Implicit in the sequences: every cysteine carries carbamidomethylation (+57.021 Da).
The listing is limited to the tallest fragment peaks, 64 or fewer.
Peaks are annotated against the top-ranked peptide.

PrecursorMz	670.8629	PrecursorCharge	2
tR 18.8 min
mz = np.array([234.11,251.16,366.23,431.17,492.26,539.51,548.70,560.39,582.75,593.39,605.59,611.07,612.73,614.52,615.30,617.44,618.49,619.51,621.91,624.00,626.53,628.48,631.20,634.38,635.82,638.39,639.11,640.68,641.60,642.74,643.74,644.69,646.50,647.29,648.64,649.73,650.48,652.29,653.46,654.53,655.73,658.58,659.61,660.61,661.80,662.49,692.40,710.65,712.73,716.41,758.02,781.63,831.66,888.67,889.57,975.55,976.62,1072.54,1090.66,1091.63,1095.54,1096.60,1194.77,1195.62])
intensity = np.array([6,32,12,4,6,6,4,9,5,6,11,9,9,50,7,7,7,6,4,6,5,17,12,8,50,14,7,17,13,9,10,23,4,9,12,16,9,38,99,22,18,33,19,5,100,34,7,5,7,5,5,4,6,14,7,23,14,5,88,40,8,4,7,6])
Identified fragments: 560.39: y_5; 831.66: y_8 +TVA; 888.67: y_9 +G; 975.55: y_10 +S; 1090.66: y_11 +D; 614.52: y_12++ +H; 251.16: b_2 +LH; 366.23: b_3 +D; 1095.54: b_11; 1194.77: b_12 +V; 1072.54: y_11-H2O; 234.11: b_2-NH3; 492.26: b_5-H2O; 593.39: b_6-H2O; 692.40: b_7-H2O; 661.80: precursor-H2O++; 889.57: y_9 isotope; 976.62: y_10 isotope; 1091.63: y_11 isotope; 1096.60: b_11 isotope; 1195.62: b_12 isotope
Rank 1: LHDSGTVATNVVK 99%
Chemical formula: C57H97N17O20
Observed mass: 1339.711 Da
Residues the ladder does not order: T6-A8, T9-V11

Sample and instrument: The biological source of the sample is Eubacterium limosum. Conditions of this sample: strain: ATCC 8486; material: cells; medium: defined medium with 50 mM proline betaine; treatment: growth substrate proline betaine. Digestion: trypsin. The mass spectrometer used for acquisition was Orbitrap Fusion. Fragments were measured at unit resolution, so match them within 0.5 m/z.